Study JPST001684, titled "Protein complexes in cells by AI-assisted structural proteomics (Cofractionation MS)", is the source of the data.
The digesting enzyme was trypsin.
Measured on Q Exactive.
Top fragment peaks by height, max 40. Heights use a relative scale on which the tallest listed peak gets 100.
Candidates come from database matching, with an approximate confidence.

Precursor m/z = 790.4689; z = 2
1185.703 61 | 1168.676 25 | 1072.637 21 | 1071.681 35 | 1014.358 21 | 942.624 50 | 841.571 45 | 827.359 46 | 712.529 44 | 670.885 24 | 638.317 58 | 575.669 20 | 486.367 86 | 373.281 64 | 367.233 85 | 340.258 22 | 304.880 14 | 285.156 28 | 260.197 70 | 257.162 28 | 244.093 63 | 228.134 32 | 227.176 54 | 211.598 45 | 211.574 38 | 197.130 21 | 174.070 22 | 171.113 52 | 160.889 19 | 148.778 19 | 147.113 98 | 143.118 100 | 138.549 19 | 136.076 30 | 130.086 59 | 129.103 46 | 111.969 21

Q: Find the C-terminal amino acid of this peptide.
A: K, lysine.

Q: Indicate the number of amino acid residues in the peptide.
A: The peptide has 14 residues.

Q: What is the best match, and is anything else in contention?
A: (-17.03)-QLGLNETELILLLK
Posterior probability: 99%
Lower-ranked matches: none found

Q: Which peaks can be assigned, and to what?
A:
ion	m/z
y1-H2O	129.10
y1-NH3	130.09
int LG-CO	143.12
y1	147.11
int LG	171.11
a2	197.13
int LI	227.18
int LN	228.13
int NE	244.09
y2	260.20
int GLN	285.16
int LIL	340.26
y3	373.28
y4	486.37
b6	638.32
y6	712.53
y7	841.57
y8	942.62
y9	1071.68
y10-NH3	1168.68
y10	1185.70

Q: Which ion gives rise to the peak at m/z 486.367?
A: m/z 486.367 is assigned as y4, that is, the last 4 residues (LLLK), charge 1+.

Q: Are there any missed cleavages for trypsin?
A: No site was missed.

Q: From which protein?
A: Replicative helicase loading/DNA remodeling protein DnaD (dnaD, P39787), residues 27 to 40.